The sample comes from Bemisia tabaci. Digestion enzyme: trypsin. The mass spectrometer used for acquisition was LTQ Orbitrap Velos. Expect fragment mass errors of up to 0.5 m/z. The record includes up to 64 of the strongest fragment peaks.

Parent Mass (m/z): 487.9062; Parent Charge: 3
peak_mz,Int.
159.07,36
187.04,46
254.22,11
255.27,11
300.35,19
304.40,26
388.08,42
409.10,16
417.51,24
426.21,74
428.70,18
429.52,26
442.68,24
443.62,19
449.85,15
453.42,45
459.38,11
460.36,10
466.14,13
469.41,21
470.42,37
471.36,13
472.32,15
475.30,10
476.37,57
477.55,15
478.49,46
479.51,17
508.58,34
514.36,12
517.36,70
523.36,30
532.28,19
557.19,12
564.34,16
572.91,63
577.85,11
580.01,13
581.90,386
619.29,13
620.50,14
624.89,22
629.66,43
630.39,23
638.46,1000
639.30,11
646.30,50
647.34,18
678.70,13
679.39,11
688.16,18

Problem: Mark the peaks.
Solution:
y(2): 304.40
y(3): 417.51
y(5): 646.30
y(6)²⁺: 388.08
y(7)²⁺: 453.42
y(8)²⁺: 517.36
y(9)²⁺: 581.90
y(10)²⁺: 638.46
b(2): 187.04
b(9)²⁺: 523.36
y(5)+i: 647.34

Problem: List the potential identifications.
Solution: DALEQMKNDIER (confidence 0.99)

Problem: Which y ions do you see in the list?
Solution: y2, y3, y5, y6, y7, y8, y9 and y10.